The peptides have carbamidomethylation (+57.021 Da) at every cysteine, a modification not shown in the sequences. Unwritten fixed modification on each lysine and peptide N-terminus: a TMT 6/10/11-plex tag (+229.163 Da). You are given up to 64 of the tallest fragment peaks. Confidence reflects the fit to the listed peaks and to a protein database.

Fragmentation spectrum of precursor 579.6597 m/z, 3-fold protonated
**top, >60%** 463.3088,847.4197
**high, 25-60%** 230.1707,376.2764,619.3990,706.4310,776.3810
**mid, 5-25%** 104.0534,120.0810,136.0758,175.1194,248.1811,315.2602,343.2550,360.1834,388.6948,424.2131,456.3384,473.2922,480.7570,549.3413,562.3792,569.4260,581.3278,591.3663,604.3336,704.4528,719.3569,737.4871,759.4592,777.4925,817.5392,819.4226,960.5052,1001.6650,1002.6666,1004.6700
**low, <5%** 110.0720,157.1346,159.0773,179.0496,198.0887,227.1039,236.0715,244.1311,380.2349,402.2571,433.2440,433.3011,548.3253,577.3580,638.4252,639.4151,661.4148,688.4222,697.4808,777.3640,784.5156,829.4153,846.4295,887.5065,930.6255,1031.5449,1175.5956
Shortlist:
1. GSVMDGAIASGVSK 0.99
Monoisotopic mass: 1735.9544 Da | Explained intensity: 62% | Species: Mus musculus | Residues the ladder does not order: G1-V3
What each peak is: 376.28 is y1, 463.31 is y2, 562.38 is y3, 619.40 is y4, 706.43 is y5, 473.29 is b3, 604.33 is b4, 719.36 is b5, 776.38 is b6, 847.42 is b7, 960.51 is b8, 1031.54 is b9, 1175.60 is b11, 688.42 is y5-H2O, 759.46 is y6-H2O, 380.23 is y6-H2O(2+), 829.42 is b7-H2O, 819.42 is a7, 159.08 is AS internal, 244.13 is SGV internal, 104.05 is imm(M), 230.17 is whole tag

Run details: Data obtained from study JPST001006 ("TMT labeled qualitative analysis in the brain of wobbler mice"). The sample derives from Mus musculus. The sample: material: brain; tmt mix: wobbler and wild type; fraction: 12. The peptides come from proteins digested with trypsin. MS instrument: Q Exactive.